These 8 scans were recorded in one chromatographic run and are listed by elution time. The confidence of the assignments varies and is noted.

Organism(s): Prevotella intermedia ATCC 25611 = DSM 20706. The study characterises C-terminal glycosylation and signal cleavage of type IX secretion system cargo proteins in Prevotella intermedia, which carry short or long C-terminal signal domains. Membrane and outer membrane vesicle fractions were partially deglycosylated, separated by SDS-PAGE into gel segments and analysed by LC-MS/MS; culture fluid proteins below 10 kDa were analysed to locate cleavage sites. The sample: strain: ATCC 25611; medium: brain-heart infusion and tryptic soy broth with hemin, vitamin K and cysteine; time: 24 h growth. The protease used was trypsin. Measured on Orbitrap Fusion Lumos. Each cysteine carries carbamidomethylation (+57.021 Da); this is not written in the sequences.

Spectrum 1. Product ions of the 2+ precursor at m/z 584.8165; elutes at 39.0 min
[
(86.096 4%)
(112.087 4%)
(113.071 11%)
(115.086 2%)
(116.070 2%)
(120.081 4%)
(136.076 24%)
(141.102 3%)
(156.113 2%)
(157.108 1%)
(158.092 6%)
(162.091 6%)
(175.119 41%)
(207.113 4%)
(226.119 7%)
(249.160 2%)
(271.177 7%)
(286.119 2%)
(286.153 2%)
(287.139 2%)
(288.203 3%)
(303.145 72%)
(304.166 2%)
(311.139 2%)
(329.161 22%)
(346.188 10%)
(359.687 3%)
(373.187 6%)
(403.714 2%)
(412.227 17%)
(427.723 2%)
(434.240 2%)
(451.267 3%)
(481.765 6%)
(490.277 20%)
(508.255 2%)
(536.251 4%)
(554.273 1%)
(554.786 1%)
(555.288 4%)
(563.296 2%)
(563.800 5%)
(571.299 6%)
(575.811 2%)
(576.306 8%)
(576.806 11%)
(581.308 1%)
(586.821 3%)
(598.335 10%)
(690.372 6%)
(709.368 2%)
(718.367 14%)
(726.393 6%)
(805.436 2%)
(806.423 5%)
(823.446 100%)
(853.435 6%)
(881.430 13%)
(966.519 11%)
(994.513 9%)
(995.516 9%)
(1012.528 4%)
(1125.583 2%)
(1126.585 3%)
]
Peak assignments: 175.119 is y1 +R, 288.203 is y2 +L, 451.267 is y3 +Y, 598.335 is y4 +F, 726.393 is y5 +Q, 823.446 is y6 +P, 412.227 is y6(2+), 490.277 is y7(2+) +R, 346.188 is b2 +(+26.02)-YR, 571.299 is b4 +PQ, 286.153 is b4(2+), 718.367 is b5 +F, 359.687 is b5(2+), 881.430 is b6 +Y, 994.513 is b7 +L, 157.108 is y1-H2O, 158.092 is y1-NH3, 271.177 is y2-NH3, 434.240 is y3-NH3, 581.308 is y4-NH3, 709.368 is y5-NH3, 806.423 is y6-NH3, 403.714 is y6-NH3(2+), 481.765 is y7-NH3(2+), 329.161 is b2-NH3, 554.273 is b4-NH3, 162.091 is a1, 690.372 is a5, 853.435 is a6, 966.519 is a7, 575.811 is parent-H2O(2+), 576.306 is parent-NH3(2+), 226.119 is internal PQ, 311.139 is internal FY, 373.187 is internal PQF, 536.251 is internal PQFY, 86.096 is imm. L/I, 112.087 is imm. R-NH3, 120.081 is imm. F, 136.076 is imm. Y, 576.806 is parent-NH3(2+) M+1, 995.516 is b7 M+1
Likeliest peptide: (+26.02)-YRPQFYLR, fairly confident, 90%

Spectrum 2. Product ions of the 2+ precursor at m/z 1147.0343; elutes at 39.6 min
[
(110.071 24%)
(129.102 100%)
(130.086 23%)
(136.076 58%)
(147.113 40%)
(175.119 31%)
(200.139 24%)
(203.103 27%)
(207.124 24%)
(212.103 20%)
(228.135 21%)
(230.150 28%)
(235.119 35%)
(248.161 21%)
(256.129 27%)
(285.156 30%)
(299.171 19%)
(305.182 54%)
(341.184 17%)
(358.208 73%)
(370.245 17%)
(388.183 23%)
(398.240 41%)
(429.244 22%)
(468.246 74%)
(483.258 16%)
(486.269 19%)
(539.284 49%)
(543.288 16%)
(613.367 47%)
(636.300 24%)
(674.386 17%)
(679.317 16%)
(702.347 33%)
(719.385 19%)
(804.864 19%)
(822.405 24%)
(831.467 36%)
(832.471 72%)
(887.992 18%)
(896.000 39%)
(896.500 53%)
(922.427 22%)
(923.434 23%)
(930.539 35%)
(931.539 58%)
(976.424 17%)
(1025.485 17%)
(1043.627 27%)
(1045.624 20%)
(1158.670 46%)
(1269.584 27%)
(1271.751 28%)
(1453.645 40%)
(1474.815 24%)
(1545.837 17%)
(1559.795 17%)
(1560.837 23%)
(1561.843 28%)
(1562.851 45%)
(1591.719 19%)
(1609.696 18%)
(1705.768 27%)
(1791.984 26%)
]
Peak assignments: 147.113 is y1 +K, 248.161 is y2 +T, 305.182 is y3 +G, 468.246 is y4 +Y, 539.284 is y5 +A, 702.347 is y6 +Y, 922.427 is y8 +GY, 1269.584 is y11 +FAE, 804.864 is y13(2+) +HW(+15.99), 1705.768 is y14 +P, 203.103 is b2 +TT, 388.183 is b4 +AN, 822.405 is b8, 1591.719 is b14, 129.102 is y1-H2O, 130.086 is y1-NH3, 230.150 is y2-H2O, 1453.645 is y12-H2O, 256.129 is b3-H2O, 483.258 is b5-H2O, 299.171 is internal ANL, 110.071 is imm. H, 136.076 is imm. Y, 923.434 is y8 M+1
Likeliest peptide: TTANLSPHW(+15.99)FAEGYYAYGTK, leaning, 75%

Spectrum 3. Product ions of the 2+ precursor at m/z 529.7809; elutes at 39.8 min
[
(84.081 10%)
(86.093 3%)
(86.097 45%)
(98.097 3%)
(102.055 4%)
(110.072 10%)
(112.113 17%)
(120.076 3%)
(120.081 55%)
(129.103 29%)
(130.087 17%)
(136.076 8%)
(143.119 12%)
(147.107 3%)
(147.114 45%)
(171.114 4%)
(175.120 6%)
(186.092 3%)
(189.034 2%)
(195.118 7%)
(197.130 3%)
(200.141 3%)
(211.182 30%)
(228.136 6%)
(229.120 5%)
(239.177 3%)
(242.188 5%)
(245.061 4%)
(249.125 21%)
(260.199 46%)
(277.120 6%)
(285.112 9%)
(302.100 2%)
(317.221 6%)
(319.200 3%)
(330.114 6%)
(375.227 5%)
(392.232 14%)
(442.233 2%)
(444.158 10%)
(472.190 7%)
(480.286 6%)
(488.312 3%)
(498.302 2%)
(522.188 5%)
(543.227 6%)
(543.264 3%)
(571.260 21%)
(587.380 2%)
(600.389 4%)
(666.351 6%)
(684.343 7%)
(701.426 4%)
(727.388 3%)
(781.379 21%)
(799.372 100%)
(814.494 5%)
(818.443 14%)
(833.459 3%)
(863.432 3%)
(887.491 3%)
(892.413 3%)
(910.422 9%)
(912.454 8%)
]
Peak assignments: 147.114 is y1 +K, 260.199 is y2 +I, 375.227 is y3 +D, 488.312 is y4 +L, 587.380 is y5 +V, 701.426 is y6 +N, 245.061 is b2 +M(+15.99)D(-18.01), 472.190 is b4 +IN, 571.260 is b5 +V, 684.343 is b6 +L, 799.372 is b7 +D, 912.454 is b8 +I, 129.103 is y1-H2O, 130.087 is y1-NH3, 242.188 is y2-H2O, 543.264 is a5, 200.141 is internal IN-CO, 228.136 is internal IN, 229.120 is internal LD, 442.233 is internal NVLD, 84.081 is imm. K-NH3, 86.097 is imm. L/I
Likeliest peptide: M(+15.99)D(-18.01)INVLDIK, fairly confident, 90%

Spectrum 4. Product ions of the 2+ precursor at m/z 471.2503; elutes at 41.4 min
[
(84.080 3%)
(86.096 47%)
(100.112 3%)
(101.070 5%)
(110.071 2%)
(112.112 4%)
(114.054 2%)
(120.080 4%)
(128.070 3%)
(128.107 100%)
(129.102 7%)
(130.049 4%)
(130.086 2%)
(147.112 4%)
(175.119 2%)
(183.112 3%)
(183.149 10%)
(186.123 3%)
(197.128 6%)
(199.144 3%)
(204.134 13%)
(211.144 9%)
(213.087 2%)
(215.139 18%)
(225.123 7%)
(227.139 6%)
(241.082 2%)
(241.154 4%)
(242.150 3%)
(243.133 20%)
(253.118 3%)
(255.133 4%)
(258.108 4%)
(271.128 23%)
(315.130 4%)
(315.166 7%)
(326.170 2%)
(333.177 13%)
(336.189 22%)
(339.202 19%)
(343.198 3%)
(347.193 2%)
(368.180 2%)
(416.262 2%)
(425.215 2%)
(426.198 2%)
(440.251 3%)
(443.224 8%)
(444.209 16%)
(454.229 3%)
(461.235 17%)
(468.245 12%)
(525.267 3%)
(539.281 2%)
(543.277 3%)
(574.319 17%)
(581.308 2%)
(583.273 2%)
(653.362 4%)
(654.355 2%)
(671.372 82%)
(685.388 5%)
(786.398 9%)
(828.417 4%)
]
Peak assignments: 147.112 is y1 +K, 204.134 is y2 +G, 333.177 is y3 +E, 461.235 is y4 +Q, 574.319 is y5 +L, 671.372 is y6 +P, 336.189 is y6(2+), 786.398 is y7 +D, 271.128 is b2 +(+42.01)-ID, 368.180 is b3 +P, 129.102 is y1-H2O, 130.086 is y1-NH3, 186.123 is y2-H2O, 315.166 is y3-H2O, 443.224 is y4-H2O, 444.209 is y4-NH3, 653.362 is y6-H2O, 253.118 is b2-H2O, 128.107 is a1, 243.133 is a2, 183.149 is internal PL-CO, 211.144 is internal PL, 213.087 is internal DP, 242.150 is internal LQ, 258.108 is internal QE, 315.130 is internal QEG, 326.170 is internal DPL, 339.202 is internal PLQ, 454.229 is internal DPLQ, 468.245 is internal PLQE, 525.267 is internal PLQEG, 84.080 is imm. K-NH3, 86.096 is imm. L/I, 101.070 is imm. Q
Likeliest peptide: (+42.01)-IDPLQEGK, fairly confident, 85%

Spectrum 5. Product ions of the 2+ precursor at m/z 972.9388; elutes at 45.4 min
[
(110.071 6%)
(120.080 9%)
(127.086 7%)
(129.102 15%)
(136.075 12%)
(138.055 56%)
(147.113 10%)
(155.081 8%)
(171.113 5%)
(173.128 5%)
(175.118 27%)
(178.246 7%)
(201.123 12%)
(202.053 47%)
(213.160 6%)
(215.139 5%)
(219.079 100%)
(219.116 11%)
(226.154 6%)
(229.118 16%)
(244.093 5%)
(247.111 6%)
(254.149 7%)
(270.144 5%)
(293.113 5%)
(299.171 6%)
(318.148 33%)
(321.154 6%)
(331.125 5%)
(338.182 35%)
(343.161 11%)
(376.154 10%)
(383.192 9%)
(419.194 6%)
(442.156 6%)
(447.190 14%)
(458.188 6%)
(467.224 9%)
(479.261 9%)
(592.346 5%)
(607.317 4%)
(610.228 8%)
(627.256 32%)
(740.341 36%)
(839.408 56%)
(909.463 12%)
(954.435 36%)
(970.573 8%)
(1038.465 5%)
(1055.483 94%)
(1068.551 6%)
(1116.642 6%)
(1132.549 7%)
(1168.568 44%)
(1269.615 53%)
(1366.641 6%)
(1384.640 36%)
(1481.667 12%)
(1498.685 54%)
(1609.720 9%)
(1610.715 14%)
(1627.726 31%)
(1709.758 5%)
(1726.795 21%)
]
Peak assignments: nothing assigned
Likeliest peptide: unassigned

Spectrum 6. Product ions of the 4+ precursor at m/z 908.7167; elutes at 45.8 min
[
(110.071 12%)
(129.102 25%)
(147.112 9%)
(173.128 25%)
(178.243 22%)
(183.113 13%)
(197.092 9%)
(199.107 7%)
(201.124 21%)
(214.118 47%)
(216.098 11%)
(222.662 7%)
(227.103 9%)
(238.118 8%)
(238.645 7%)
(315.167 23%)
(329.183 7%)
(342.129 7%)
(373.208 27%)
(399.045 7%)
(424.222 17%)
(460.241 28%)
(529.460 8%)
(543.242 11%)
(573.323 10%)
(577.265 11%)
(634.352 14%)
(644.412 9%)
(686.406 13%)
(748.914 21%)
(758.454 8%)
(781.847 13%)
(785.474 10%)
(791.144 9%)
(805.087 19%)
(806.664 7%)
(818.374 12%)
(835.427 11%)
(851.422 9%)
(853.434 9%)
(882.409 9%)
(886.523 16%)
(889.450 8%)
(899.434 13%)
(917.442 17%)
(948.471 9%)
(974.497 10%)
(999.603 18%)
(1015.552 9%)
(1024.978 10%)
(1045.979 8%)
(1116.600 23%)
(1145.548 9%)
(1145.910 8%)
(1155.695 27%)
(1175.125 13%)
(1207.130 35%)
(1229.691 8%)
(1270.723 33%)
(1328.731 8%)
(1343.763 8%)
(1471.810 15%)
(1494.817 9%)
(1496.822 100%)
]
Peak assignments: 147.112 is y1 +K, 644.412 is y5, 758.454 is y6 +N, 1015.552 is y8 +E(+14.02)N, 1116.600 is y9 +T, 1229.691 is y10 +I, 1471.810 is y12 +EL, 201.124 is b2 +VT, 851.422 is b8, 948.471 is b9 +P, 1145.548 is b20(2+), 129.102 is y1-H2O, 183.113 is b2-H2O, 173.128 is a2, 110.071 is imm. H
Likeliest peptide: VTVGEVEHPM(+15.99)TEAHSIQWIELITE(+14.02)NNEVLRK, doubtful, 20%; VTVGEVEHPMTEAHSIQW(+15.99)IELITE(+14.02)NNEVLRK, doubtful, 10%
Localization is not certain.

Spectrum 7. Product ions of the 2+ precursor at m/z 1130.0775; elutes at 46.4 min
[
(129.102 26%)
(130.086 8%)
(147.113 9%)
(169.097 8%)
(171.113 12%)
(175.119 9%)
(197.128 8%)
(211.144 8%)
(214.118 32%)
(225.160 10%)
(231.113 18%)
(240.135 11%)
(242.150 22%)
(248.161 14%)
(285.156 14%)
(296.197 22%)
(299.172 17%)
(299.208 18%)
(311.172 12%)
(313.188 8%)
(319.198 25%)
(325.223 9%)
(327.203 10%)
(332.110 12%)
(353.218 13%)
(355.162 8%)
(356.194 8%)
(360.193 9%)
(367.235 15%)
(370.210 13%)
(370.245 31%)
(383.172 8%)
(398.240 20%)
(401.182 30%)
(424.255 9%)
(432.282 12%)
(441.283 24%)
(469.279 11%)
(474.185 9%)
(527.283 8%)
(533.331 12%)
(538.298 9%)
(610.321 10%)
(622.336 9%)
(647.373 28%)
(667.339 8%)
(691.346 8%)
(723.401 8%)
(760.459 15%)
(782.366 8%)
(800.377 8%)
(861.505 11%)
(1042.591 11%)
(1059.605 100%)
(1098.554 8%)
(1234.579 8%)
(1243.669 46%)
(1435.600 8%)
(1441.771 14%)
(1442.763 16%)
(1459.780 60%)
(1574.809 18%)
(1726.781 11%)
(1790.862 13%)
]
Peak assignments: 147.113 is y1 +K, 248.161 is y2 +T, 319.198 is y3 +A, 432.282 is y4 +L, 533.331 is y5 +T, 647.373 is y6 +N, 760.459 is y7 +L, 861.505 is y8 +T, 1059.605 is y10 +PT, 1459.780 is y13 +PTW(+15.99), 1574.809 is y14 +D, 214.118 is b3 +GVG, 327.203 is b4 +L, 398.240 is b5 +A, 469.279 is b6 +A, 800.377 is b9 +SED, 130.086 is y1-NH3, 1243.669 is y11-H2O, 622.336 is y11-H2O(2+), 1441.771 is y13-H2O, 1442.763 is y13-NH3, 538.298 is b7-H2O, 667.339 is b8-H2O, 782.366 is b9-H2O, 129.102 is a2, 299.208 is a4, 370.245 is a5, 441.283 is a6, 171.113 is internal GL, 242.150 is internal GLA, 313.188 is internal GLAA, 332.110 is internal SED, 383.172 is internal PTW(+15.99)-H2O, 401.182 is internal PTW(+15.99), 527.283 is internal PTTLN
Likeliest peptide: GVGLAASEDPTW(+15.99)PTTLNTLATK, leaning, 65%; GVGLAASEDP(+15.99)TWPTTLNTLATK, doubtful, 5%
Localization is not certain.

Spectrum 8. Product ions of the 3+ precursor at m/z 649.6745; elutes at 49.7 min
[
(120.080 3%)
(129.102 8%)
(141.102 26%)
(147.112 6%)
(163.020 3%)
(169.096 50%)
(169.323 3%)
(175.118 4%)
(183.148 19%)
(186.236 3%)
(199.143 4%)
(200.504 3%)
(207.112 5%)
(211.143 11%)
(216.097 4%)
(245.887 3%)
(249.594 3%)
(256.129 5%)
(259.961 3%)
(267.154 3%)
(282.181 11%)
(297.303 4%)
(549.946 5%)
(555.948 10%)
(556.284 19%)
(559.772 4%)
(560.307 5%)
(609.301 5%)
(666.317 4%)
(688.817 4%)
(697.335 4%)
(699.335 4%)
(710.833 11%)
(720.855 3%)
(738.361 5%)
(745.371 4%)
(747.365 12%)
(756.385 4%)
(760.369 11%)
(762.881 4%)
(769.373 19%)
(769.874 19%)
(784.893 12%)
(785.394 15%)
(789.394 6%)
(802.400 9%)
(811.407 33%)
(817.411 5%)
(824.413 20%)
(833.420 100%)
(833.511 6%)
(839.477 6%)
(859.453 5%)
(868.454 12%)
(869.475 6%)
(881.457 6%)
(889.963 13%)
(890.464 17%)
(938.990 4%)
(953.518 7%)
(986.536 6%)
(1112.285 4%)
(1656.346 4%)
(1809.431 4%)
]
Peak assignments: 147.112 is y1 +K, 560.307 is y5, 756.385 is y14(2+), 784.893 is y15(2+) +G, 833.420 is y16(2+) +P, 555.948 is y16(3+), 889.963 is y17(2+) +L, 169.096 is b2 +AP, 282.181 is b3 +L, 129.102 is y1-H2O, 824.413 is y16-H2O(2+), 881.457 is y17-NH3(2+), 141.102 is a2, 183.148 is internal PL-CO, 211.143 is internal PL, 256.129 is internal PGT, 556.284 is y16(3+) M+1, 785.394 is y15(2+) M+1, 890.464 is y17(2+) M+1
Likeliest peptide: APLPGTITSIEVAVGQEVK + a calcium ion in place of two protons (+37.947 Da) (site open), tentative, 40%